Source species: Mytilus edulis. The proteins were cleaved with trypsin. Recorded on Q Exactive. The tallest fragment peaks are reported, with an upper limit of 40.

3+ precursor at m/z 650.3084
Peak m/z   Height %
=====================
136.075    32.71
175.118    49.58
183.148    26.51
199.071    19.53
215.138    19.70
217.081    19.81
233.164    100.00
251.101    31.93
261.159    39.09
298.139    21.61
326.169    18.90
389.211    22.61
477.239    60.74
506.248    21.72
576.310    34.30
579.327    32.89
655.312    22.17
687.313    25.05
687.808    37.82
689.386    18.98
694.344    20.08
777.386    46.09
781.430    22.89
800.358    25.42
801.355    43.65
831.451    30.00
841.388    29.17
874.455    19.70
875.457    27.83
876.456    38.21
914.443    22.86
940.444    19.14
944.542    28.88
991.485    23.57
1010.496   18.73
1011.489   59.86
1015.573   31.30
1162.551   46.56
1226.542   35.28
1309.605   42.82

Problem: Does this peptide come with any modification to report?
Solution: Affirmative: oxidation on M11.

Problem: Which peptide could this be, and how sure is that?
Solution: FLESVFGNDVM[+15.9949]DEFKR
Reliability: 99%
Other possibilities: none

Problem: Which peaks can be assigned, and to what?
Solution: 175.118 y1 +R | 579.327 y4 +EFK | 694.344 y5 +D | 841.388 y6 +M[+15.9949] | 940.444 y7 +V | 1226.542 y10 +GND | 687.313 y11++ +F | 261.159 b2 +FL | 477.239 b4 +ES | 576.310 b5 +V | 777.386 y6-CH4SO | 876.456 y7-CH4SO | 991.485 y8-CH4SO | 1162.551 y10-CH4SO | 655.312 y11-CH4SO++ | 233.164 a2